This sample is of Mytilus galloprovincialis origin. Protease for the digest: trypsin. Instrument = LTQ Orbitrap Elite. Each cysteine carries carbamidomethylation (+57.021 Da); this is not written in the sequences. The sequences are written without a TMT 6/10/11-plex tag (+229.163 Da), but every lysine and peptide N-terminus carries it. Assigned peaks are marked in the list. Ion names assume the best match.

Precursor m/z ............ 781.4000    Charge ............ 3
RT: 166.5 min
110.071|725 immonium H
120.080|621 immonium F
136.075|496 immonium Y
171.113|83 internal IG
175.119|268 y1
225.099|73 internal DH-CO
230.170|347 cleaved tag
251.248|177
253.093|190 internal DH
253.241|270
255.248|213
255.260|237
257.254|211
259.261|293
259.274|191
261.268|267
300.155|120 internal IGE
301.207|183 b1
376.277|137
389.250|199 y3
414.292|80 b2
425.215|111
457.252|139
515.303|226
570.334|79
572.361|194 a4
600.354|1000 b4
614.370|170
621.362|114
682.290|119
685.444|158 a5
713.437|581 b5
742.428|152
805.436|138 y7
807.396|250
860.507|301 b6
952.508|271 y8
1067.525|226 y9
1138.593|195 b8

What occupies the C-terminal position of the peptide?
That is arginine (R).

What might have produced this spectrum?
{"AIGELFYDHDFTSIDLTR": "99%"}

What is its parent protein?
FAD-dependent oxidoreductase domain-containing protein 1 (MGAL_10B010028, A0A8B6H1U6), residues 483 to 500.

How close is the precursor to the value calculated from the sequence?
That is an error of -0.5 ppm, since the calculated m/z is 781.4004.

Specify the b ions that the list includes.
b1, b2, b4, b5, b6 and b8.

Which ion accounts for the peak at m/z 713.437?
m/z 713.437 is assigned as b5, that is, the first 5 residues (AIGEL), charge 1+.